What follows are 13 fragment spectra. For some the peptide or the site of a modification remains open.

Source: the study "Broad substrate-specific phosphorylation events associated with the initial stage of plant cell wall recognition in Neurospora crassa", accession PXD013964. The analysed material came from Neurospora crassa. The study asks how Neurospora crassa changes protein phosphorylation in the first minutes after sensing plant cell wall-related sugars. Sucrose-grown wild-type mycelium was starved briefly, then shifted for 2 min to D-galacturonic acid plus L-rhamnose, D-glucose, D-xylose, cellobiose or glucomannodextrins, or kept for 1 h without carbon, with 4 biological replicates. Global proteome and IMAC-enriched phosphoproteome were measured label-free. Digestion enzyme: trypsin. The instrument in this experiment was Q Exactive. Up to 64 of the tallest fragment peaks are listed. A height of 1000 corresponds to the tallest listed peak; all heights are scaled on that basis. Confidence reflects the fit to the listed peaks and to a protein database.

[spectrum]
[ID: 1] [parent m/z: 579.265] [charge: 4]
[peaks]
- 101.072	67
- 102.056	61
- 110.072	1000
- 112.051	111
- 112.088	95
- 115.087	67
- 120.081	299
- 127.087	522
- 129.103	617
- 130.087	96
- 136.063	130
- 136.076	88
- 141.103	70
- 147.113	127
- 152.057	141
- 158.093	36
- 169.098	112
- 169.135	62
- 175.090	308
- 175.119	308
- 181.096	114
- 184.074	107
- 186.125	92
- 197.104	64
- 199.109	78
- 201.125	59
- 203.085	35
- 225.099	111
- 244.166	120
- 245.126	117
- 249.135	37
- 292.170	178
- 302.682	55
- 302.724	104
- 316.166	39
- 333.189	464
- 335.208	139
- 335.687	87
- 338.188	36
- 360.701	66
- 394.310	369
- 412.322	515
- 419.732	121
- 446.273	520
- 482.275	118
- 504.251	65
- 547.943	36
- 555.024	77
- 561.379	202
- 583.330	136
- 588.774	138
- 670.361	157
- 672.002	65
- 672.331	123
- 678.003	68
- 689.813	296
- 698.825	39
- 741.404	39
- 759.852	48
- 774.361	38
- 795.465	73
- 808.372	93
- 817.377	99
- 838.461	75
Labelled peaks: 175.119 is y1 +R | 333.189 is y3 +AS | 446.273 is y4 +L | 583.330 is y5 +H | 292.170 is y5^2 | 670.361 is y6 +S | 335.687 is y6^2 | 741.404 is y7 +A | 838.461 is y8 +P | 419.732 is y8^2 | 203.085 is b2 +AM | 158.093 is y1-NH3 | 245.126 is y2-NH3 | 316.166 is y3-NH3 | 689.813 is b13-H3PO4^2 | 817.377 is b16-H3PO4^2 | 175.090 is a2 | 141.103 is int PA-CO | 169.098 is int PA | 197.104 is int SH-CO | 225.099 is int SH | 102.056 is E immonium | 110.072 is H immonium | 112.088 is R-NH3 immonium
Interpretation: AMPEDDRRPPGSS(ph)PASHLASR
Est. probability: 65%
Close rivals: AMPEDDRRPPGS(ph)SPASHLASR, 20%
Positional isomers that this scan does not fully resolve.

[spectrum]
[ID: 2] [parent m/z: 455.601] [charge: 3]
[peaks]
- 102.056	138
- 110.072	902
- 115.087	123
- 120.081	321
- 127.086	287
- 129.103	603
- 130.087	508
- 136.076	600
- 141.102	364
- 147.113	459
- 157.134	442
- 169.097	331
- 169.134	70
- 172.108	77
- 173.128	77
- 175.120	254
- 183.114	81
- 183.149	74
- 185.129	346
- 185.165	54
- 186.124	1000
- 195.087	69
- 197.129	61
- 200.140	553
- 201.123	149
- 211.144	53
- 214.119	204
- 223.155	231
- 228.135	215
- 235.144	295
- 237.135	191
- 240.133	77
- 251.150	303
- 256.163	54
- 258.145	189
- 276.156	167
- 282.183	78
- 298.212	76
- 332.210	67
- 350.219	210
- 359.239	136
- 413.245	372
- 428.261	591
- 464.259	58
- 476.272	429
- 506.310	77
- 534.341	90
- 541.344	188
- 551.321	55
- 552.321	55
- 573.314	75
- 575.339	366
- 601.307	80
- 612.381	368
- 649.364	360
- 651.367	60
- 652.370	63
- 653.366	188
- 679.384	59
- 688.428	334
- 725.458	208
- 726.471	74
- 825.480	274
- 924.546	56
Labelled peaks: 147.113 is y1 +K | 276.156 is y2 +E | 476.272 is y4 +SL | 575.339 is y5 +V | 688.428 is y6 +I | 825.480 is y7 +H | 413.245 is y7^2 | 924.546 is y8 +V | 214.119 is b2 +NV | 129.103 is y1-H2O | 130.087 is y1-NH3 | 258.145 is y2-H2O | 186.124 is a2 | 350.219 is int LVH | 464.259 is int NLVH | 102.056 is E immonium | 110.072 is H immonium
Interpretation: NVNLVHIVSLEK
Est. probability: 99%
Monoisotopic mass: 1363.7823 Da; Matched intensity: 42%; Order taken from the database: N1-V2, N3-L4, S9-L10

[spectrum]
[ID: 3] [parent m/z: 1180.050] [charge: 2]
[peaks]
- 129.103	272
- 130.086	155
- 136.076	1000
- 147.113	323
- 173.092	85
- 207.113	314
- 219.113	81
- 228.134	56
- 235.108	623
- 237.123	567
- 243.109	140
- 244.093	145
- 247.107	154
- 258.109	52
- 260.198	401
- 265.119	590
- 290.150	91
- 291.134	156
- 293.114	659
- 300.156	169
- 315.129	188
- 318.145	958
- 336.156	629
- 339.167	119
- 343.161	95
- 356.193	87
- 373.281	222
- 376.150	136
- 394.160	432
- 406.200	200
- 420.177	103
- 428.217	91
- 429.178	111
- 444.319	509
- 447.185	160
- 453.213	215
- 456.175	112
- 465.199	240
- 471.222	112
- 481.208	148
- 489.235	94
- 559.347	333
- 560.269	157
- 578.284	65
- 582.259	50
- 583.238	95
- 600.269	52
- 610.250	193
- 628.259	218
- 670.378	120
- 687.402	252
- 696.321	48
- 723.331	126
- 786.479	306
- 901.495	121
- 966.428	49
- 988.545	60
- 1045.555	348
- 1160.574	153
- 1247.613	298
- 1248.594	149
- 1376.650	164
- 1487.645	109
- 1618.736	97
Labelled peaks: 147.113 is y1 +K | 260.198 is y2 +L | 373.281 is y3 +L | 444.319 is y4 +A | 559.347 is y5 +D | 687.402 is y6 +Q | 786.479 is y7 +V | 901.495 is y8 +D | 988.545 is y9 +S | 1045.555 is y10 +G | 1160.574 is y11 +D | 1247.613 is y12 +S | 1376.650 is y13 +E | 1618.736 is y15 +NQ | 235.108 is b2 +YA | 336.156 is b3 +T | 628.259 is b5 +YE | 129.103 is y1-H2O | 130.086 is y1-NH3 | 670.378 is y6-NH3 | 318.145 is b3-H2O | 481.208 is b4-H2O | 610.250 is b5-H2O | 723.331 is b6-H2O | 966.428 is b8-NH3 | 207.113 is a2 | 600.269 is a5 | 173.092 is int AT | 228.134 is int LN | 237.123 is int TY-CO | 243.109 is int NQ | 244.093 is int QD | 247.107 is int TY-H2O | 258.109 is int QE | 265.119 is int TY | 293.114 is int YE | 300.156 is int DAL | 315.129 is int QDA | 343.161 is int DVQ | 356.193 is int LNQ | 376.150 is int TYE-H2O | 394.160 is int TYE | 406.200 is int YEL | 428.217 is int QDAL | 465.199 is int ATYE | 136.076 is Y immonium
Interpretation: YATYELNQESDGSDVQDALLK
Est. probability: 99%
Monoisotopic mass: 2358.0863 Da; Matched intensity: 86%; Order taken from the database: Y1-A2, Y4-E5, N7-Q8

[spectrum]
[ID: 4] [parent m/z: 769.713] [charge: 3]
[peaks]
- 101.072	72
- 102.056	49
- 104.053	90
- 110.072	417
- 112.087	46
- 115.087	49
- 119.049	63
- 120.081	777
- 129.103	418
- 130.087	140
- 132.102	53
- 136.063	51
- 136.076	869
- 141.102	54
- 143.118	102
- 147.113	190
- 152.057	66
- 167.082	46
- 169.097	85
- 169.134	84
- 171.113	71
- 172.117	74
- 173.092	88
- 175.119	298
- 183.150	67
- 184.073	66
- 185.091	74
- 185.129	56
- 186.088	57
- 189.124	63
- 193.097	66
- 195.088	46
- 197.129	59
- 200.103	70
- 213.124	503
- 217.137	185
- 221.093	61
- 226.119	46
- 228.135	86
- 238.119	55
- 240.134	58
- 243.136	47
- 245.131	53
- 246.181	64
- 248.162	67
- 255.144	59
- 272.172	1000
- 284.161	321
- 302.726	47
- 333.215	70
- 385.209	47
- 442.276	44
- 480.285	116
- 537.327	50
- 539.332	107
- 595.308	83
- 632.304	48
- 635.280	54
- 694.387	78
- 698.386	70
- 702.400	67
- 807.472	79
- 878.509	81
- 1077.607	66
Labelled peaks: 147.113 is y1 +K | 246.181 is y2 +V | 333.215 is y3 +S | 480.285 is y4 +F | 595.308 is y5 +D | 694.387 is y6 +V | 807.472 is y7 +L | 878.509 is y8 +A | 1077.607 is y10 +AQ | 213.124 is b2 +(ac)-AV | 284.161 is b3 +A | 385.209 is b4 +T | 129.103 is y1-H2O | 130.087 is y1-NH3 | 185.129 is a2 | 226.119 is int PAG | 101.072 is Q immonium | 120.081 is F immonium
Interpretation: (ac)-AVATPDS(ph)PAGQIAQALVDFSVK
Est. probability: 95%
Monoisotopic mass: 2306.1195 Da; Matched intensity: 37%; Order taken from the database: A1-V2, P5-I12, A13-Q14

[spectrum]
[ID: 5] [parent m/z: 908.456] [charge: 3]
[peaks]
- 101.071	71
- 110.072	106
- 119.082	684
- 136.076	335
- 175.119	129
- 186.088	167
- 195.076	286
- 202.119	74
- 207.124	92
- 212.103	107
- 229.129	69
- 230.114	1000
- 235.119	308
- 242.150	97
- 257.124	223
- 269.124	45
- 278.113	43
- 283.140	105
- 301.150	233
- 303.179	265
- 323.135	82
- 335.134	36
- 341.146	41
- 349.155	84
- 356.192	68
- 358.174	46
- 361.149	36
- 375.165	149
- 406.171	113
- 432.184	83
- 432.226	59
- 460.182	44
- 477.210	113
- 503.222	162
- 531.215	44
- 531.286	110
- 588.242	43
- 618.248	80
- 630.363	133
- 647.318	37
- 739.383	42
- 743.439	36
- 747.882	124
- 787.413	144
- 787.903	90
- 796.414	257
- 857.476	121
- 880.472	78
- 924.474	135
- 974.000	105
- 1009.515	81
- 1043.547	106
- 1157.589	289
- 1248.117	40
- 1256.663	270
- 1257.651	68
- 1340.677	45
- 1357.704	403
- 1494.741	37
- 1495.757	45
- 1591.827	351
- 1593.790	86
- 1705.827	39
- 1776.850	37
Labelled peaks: 175.119 is y1 +R | 303.179 is y2 +Q | 432.226 is y3 +E | 531.286 is y4 +V | 630.363 is y5 +V | 743.439 is y6 +I | 857.476 is y7 +N | 1043.547 is y9 +GE | 1157.589 is y10 +N | 1256.663 is y11 +V | 1357.704 is y12 +T | 1494.741 is y13 +H | 747.882 is y13^2 | 1591.827 is y14 +P | 796.414 is y14^2 | 924.474 is y17^2 +AAN | 974.000 is y18^2 +V | 1009.515 is y19^2 +A | 230.114 is b2 +TQ | 301.150 is b3 +A | 358.174 is b4 +G | 1340.677 is y12-NH3 | 739.383 is y13-NH3^2 | 787.413 is y14-H2O^2 | 787.903 is y14-NH3^2 | 212.103 is b2-H2O | 283.140 is b3-H2O | 341.146 is b4-NH3 | 503.222 is b5-H2O | 618.248 is b6-NH3 | 202.119 is a2 | 186.088 is int NA | 207.124 is int PH-CO | 235.119 is int PH | 242.150 is int AAV | 257.124 is int QAG | 278.113 is int YN | 335.134 is int GYN | 356.192 is int NAAV | 406.171 is int AGYN | 101.071 is Q immonium | 110.072 is H immonium | 136.076 is Y immonium | 1495.757 is y13 isotope
Interpretation: TQAGYNAAVAANPHTVNGENIVVEQR
Est. probability: 99%
Monoisotopic mass: 2722.3423 Da; Matched intensity: 76%; Order taken from the database: T1-Q2, Y5-A7, A10-N12, G18-E19

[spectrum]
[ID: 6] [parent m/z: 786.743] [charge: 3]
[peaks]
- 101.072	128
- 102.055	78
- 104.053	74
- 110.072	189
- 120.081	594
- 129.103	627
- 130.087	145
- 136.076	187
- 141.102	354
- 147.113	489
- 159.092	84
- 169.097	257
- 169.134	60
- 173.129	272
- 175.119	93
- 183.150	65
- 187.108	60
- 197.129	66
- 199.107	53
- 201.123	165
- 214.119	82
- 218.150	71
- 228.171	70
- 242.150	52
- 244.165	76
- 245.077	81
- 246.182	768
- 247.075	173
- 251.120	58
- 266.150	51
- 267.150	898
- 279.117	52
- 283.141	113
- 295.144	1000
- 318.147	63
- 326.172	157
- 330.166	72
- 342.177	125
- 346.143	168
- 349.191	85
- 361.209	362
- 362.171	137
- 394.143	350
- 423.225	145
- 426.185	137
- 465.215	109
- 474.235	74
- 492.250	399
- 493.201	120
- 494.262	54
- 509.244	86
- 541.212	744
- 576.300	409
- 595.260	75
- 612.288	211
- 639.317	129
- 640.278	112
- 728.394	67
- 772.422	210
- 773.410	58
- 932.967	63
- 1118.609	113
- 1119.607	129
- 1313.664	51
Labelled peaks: 147.113 is y1 +K | 218.150 is y2 +A | 576.300 is y6 | 772.422 is y8 +PV | 1119.607 is y11 +SFL | 169.097 is b2 +AP | 266.150 is b3 +P | 494.262 is b5 +LD | 129.103 is y1-H2O | 130.087 is y1-NH3 | 201.123 is y2-NH3 | 141.102 is a2 | 283.141 is int PAN | 326.172 is int PLD | 423.225 is int PPLD | 110.072 is H immonium | 120.081 is F immonium
Interpretation: APPLDPANPTAGHSFLPVPSSSAK
Est. probability: 90%
Monoisotopic mass: 2357.2016 Da; Matched intensity: 33%; Order taken from the database: A1-P2, L4-D5, P6-H13, S14-L16, P17-V18, P19-S22

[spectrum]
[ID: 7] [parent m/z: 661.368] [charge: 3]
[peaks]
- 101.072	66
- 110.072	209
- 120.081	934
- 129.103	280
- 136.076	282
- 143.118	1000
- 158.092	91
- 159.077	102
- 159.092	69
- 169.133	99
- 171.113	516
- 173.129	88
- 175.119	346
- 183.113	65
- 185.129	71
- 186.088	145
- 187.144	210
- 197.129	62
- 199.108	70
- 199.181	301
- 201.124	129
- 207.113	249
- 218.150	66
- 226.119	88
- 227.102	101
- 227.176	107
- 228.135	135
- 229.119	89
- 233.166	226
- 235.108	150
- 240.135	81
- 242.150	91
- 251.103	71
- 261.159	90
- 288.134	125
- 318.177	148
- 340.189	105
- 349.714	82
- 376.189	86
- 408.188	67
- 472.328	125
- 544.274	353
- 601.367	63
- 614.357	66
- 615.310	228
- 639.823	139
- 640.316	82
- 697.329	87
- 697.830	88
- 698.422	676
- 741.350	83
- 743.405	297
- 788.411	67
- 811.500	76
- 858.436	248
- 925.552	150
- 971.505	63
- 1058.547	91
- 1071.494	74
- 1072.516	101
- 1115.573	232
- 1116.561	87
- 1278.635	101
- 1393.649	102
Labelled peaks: 175.119 is y1 +R | 472.328 is y4 +LLA | 601.367 is y5 +E | 698.422 is y6 +P | 349.714 is y6^2 | 811.500 is y7 +L | 925.552 is y8 +N | 186.088 is b2 +QG | 640.316 is b8-H2O | 741.350 is b9-H2O | 101.072 is a1 | 158.092 is a2
Interpretation: QGVTGASGTLNANLPELLAR
Est. probability: 90%
Monoisotopic mass: 1981.0593 Da; Matched intensity: 18%; Order taken from the database: Q1-G2, V3-A12, L17-A19

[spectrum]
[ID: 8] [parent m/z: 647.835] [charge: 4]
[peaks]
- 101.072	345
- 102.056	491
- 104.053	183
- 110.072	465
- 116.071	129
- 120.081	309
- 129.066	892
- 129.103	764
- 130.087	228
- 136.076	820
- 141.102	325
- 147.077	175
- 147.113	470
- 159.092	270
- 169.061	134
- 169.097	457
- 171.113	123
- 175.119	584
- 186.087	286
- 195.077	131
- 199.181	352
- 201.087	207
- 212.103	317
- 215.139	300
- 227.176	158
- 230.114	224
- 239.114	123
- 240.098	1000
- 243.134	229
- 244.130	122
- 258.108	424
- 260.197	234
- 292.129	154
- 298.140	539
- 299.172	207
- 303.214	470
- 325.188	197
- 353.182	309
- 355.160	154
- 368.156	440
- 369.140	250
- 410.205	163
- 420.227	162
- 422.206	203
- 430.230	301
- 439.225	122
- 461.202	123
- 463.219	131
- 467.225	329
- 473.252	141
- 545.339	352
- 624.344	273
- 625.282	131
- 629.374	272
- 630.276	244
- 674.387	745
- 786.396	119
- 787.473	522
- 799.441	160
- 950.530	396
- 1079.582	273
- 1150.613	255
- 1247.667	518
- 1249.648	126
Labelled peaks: 175.119 is y1 +R | 303.214 is y2 +K | 545.339 is y4 +LE | 674.387 is y5 +E | 787.473 is y6 +I | 950.530 is y7 +Y | 1079.582 is y8 +E | 1150.613 is y9 +A | 1247.667 is y10 +P | 624.344 is y10^2 | 258.108 is b2 +EQ | 240.098 is b2-H2O | 353.182 is b3-H2O | 410.205 is b4-H2O | 102.056 is a1 | 230.114 is a2 | 298.140 is int PAE | 299.172 is int QLG | 461.202 is int PAEY | 101.072 is Q immonium | 136.076 is Y immonium
Interpretation: EQLGQAEDKTQLPAEYIELEKR
Est. probability: 90%
Monoisotopic mass: 2587.3130 Da; Matched intensity: 45%; Order taken from the database: E1-Q2, L3-L12, L19-E20

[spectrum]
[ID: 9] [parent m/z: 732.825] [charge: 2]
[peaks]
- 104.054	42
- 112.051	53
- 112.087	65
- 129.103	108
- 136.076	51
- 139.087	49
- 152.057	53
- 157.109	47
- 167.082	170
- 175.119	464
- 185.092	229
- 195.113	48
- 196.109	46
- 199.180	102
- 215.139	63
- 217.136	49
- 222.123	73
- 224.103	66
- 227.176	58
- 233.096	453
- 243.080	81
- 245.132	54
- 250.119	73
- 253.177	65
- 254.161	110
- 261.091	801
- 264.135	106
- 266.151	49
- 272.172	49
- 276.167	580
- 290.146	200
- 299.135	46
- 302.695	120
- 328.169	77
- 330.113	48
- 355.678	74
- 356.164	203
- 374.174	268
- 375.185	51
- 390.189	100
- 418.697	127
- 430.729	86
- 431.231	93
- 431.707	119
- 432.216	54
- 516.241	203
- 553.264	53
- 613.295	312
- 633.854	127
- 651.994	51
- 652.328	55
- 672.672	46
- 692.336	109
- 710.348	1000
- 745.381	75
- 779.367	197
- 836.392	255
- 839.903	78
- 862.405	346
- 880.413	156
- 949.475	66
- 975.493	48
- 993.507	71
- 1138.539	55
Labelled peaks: 175.119 is y1 +R | 290.146 is y2 +D | 516.241 is y4 +PE | 613.295 is y5 +P | 710.348 is y6 +P | 355.678 is y6^2 | 261.091 is b2 +EM | 374.174 is b3 +L | 157.109 is y1-H2O | 692.336 is y6-H2O | 779.367 is y7-H3PO4 | 390.189 is y7-H3PO4^2 | 880.413 is y8-H3PO4 | 993.507 is y9-H3PO4 | 243.080 is b2-H2O | 356.164 is b3-H2O | 233.096 is a2 | 195.113 is int PP | 199.180 is int LL-CO | 215.139 is int LT | 217.136 is int ML-CO | 227.176 is int LL | 245.132 is int ML | 104.054 is M immonium | 112.087 is R-NH3 immonium
Interpretation: EMLLTS(ph)PPPEDR
Est. probability: 99%
Monoisotopic mass: 1463.6367 Da; Matched intensity: 57%; Order taken from the database: E1-M2, L4-S6, P9-E10

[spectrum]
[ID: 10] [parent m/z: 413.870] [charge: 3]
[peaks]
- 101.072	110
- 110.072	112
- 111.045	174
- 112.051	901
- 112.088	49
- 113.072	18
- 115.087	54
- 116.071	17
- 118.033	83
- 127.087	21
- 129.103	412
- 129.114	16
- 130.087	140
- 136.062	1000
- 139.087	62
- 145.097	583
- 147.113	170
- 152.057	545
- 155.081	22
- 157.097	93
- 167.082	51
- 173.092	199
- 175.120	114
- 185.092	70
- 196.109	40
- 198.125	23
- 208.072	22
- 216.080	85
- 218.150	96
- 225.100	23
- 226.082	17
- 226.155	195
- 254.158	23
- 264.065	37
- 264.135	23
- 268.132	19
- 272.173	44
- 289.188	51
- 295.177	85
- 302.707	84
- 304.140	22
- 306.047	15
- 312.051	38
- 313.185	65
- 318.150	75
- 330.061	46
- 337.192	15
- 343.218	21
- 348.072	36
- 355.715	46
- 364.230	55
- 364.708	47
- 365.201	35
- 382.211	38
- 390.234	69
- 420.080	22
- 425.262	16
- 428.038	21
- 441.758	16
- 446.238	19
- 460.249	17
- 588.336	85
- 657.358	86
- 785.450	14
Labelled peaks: 147.113 is y1 +K | 218.150 is y2 +A | 289.188 is y3 +A | 145.097 is y3^2 | 390.234 is y4 +T | 588.336 is y6 +PT | 173.092 is b2 +TA | 129.103 is y1-H2O | 130.087 is y1-NH3 | 657.358 is y7-H3PO4 | 785.450 is y8-H3PO4 | 441.758 is y9-H3PO4^2 | 155.081 is b2-H2O | 295.177 is int SPK-H2O | 313.185 is int SPK
Interpretation: TASPKS(ph)PTTAAK
Est. probability: 95%
Monoisotopic mass: 1238.5908 Da; Matched intensity: 31%; Order taken from the database: T1-A2, S3-S6, P7-T8

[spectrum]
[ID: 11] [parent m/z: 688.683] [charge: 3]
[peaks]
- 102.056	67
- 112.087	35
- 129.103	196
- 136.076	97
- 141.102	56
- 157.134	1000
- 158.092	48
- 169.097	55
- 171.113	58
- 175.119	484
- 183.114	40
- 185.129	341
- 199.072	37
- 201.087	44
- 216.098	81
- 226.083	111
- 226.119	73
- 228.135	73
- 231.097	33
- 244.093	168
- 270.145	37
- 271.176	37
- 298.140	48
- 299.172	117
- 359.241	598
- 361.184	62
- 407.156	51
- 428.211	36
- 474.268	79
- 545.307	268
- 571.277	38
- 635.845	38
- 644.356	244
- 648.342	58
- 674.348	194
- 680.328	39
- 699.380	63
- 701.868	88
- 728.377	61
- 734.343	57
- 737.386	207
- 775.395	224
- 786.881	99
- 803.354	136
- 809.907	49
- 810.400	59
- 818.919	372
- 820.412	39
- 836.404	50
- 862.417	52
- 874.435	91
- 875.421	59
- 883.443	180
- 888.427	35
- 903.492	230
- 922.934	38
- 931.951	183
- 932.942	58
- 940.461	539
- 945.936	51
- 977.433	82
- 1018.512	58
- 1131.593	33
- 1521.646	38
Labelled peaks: 175.119 is y1 +R | 359.241 is y3 +AI | 474.268 is y4 +D | 545.307 is y5 +A | 674.348 is y6 +E | 775.395 is y7 +T | 903.492 is y8 +K | 1018.512 is y9 +D | 1131.593 is y10 +L | 644.356 is y11^2 +R | 701.868 is y12^2 +D | 737.386 is y13^2 +A | 818.919 is y14^2 +Y | 883.443 is y15^2 +E | 940.461 is y16^2 +N | 185.129 is b2 +AL | 299.172 is b3 +N | 428.211 is b4 +E | 158.092 is y1-NH3 | 635.845 is y11-NH3^2 | 728.377 is y13-H2O^2 | 809.907 is y14-H2O^2 | 810.400 is y14-NH3^2 | 874.435 is y15-H2O^2 | 931.951 is y16-NH3^2 | 786.881 is b14-H2O^2 | 157.134 is a2 | 271.176 is a3 | 201.087 is int EA | 216.098 is int NE-CO | 226.083 is int NE-H2O | 228.135 is int LN | 231.097 is int TE | 244.093 is int NE | 407.156 is int NEY | 102.056 is E immonium | 112.087 is R-NH3 immonium | 136.076 is Y immonium
Interpretation: ALNEYADRLDKTEADAIR
Est. probability: 99%
Monoisotopic mass: 2063.0283 Da; Matched intensity: 81%; Order taken from the database: A1-L2, A16-I17

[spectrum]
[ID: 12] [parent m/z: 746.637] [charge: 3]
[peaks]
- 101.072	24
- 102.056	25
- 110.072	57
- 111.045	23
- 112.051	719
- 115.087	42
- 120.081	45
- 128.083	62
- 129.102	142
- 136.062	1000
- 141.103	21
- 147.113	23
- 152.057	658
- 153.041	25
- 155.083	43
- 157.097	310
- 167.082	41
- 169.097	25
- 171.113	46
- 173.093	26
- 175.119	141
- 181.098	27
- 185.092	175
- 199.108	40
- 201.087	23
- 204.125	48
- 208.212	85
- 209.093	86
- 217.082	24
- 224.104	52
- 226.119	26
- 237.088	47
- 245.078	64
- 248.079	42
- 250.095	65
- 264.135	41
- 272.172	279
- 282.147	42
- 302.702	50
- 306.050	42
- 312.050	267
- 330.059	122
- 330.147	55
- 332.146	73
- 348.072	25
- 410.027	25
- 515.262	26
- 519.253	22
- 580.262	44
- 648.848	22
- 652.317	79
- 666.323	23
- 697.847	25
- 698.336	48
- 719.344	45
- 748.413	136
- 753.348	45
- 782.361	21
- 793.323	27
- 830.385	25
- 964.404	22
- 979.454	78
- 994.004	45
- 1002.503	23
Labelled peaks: 175.119 is y1 +R | 272.172 is y2 +P | 515.262 is y4 +NE | 652.317 is y5 +H | 979.454 is y8 +PTE | 185.092 is b2 +SP | 282.147 is b3 +P | 167.082 is b2-H2O | 264.135 is b3-H2O | 519.253 is b6-H2O | 157.097 is a2 | 101.072 is Q immonium | 102.056 is E immonium | 110.072 is H immonium
Interpretation: SPPTPGS(ph)PYQS(ph)PTEHNEPR
Est. probability: 25%
Close rivals: SPPT(ph)PGSPYQS(ph)PTEHNEPR, 25%; S(ph)PPTPGSPYQS(ph)PTEHNEPR, 15%; SPPT(ph)PGS(ph)PYQSPTEHNEPR, 5%
Positional isomers that this scan does not fully resolve.

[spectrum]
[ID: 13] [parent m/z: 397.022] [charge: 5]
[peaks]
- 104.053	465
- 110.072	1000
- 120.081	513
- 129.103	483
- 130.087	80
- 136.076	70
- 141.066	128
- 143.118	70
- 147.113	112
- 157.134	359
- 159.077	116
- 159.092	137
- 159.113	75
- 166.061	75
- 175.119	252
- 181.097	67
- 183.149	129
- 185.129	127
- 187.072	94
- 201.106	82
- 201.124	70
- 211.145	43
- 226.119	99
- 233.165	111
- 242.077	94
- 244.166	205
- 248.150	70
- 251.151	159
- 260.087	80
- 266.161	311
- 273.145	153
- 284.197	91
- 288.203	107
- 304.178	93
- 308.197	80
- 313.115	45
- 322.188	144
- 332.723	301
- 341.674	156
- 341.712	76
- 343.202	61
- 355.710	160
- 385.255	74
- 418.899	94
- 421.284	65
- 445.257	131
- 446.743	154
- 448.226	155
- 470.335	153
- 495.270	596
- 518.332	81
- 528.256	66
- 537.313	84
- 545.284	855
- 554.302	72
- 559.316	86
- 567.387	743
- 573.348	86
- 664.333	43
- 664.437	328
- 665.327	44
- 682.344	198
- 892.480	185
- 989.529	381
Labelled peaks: 175.119 is y1 +R | 448.226 is y3 +SW | 545.284 is y4 +P | 273.145 is y4^2 | 682.344 is y5 +H | 341.674 is y5^2 | 892.480 is y7 +PI | 446.743 is y7^2 | 989.529 is y8 +P | 495.270 is y8^2 | 559.316 is y9^2 +K | 418.899 is y10^3 +H | 185.129 is b2 +LA | 528.256 is y4-NH3 | 664.333 is y5-H2O | 157.134 is a2 | 159.077 is int AD-CO | 183.149 is int PI-CO | 187.072 is int AD | 211.145 is int PI | 242.077 is int DGS-H2O | 251.151 is int IH | 260.087 is int DGS | 266.161 is int HK | 284.197 is int VAI | 308.197 is int PPI | 322.188 is int AIH | 445.257 is int PPIH | 110.072 is H immonium | 159.092 is W immonium
Interpretation: LADGSVAIHKPPIHPSWR
Est. probability: 99%
Monoisotopic mass: 1980.0694 Da; Matched intensity: 55%; Order taken from the database: L1-A2, D3-I8, P12-I13, S16-W17